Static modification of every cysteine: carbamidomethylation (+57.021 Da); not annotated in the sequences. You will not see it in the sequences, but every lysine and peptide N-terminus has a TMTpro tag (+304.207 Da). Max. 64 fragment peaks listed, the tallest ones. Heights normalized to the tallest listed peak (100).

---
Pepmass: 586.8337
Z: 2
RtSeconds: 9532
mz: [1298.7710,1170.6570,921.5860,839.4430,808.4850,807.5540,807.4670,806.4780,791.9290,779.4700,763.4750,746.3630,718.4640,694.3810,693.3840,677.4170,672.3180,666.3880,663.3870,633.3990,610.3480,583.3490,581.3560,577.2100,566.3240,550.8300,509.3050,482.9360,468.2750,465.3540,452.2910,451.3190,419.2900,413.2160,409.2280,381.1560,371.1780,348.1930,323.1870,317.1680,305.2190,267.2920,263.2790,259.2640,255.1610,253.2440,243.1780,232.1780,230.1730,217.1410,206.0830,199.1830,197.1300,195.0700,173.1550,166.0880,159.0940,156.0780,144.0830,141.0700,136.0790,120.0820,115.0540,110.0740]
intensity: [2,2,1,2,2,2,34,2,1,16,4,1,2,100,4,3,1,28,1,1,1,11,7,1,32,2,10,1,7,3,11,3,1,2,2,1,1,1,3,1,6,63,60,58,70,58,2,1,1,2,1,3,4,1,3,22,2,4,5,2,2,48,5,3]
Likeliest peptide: FGGQLLSF
Chance of being right: 0.95
Modifications: only the fixed ones | Formula: C50[13C]7H86N10[15N]2O14 | Calculated mass: 1171.6562 Da | Intensity explained: 41% | Bonds covered: 6 of 7 | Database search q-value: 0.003 | Protein: FACT complex subunit SSRP1 (Ssrp1, G3HRJ1) | Measured neutral mass: 1171.653 Da | Order not fixed by the main ion series: L6-S7
Peak labels: imm F = 120.0820, y1+ = 166.0880, y3-H2O+ = 348.1930, b1+ = 452.2910, b2+ = 509.3050, b3+ = 566.3240, a4+ = 666.3880, b4+ = 694.3810, a5+ = 779.4700, b5+ = 807.4670

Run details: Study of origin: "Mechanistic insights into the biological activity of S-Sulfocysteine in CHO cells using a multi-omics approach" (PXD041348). The sample is from Cricetulus griseus. Conditions of this sample: run type: fraction series; strain: CHO-K1 GS; material: cells; extract: tryptic peptides, high pH reversed-phase fraction; fraction: fraction 4. Digested with trypsin. The measurements were made on timsTOF Pro.